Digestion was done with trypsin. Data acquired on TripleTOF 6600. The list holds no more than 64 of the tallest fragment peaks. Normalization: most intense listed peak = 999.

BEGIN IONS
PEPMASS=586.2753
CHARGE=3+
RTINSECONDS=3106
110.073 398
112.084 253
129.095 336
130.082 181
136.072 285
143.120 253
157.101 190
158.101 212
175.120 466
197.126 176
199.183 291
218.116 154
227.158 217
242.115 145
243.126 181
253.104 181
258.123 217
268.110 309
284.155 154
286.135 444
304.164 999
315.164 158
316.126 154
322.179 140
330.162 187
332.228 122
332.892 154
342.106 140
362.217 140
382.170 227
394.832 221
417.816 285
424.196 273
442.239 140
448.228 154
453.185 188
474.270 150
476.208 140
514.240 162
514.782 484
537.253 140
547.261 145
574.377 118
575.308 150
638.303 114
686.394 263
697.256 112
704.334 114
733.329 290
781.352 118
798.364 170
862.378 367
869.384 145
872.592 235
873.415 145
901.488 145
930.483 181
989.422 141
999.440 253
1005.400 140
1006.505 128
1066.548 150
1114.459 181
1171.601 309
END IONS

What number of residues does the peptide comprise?
Residue count: 15.

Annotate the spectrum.
175.120,y1
304.164,y2
476.208,y4
733.329,y6
862.378,y7
999.440,y8
1114.459,y9
448.228,b8++
199.183,a2
110.073,H immonium

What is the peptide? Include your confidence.
* LIDTSLDHEAWGDER - 0.99

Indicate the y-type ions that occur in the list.
y1, y2, y4, y6, y7, y8 and y9.

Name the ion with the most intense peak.
Identity of m/z 304.164: y2 - the last 2 residues (ER), charge 1+.

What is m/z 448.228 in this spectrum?
At m/z 448.228: b8++, corresponding to the first 8 residues (LIDTSLDH), charge 2+.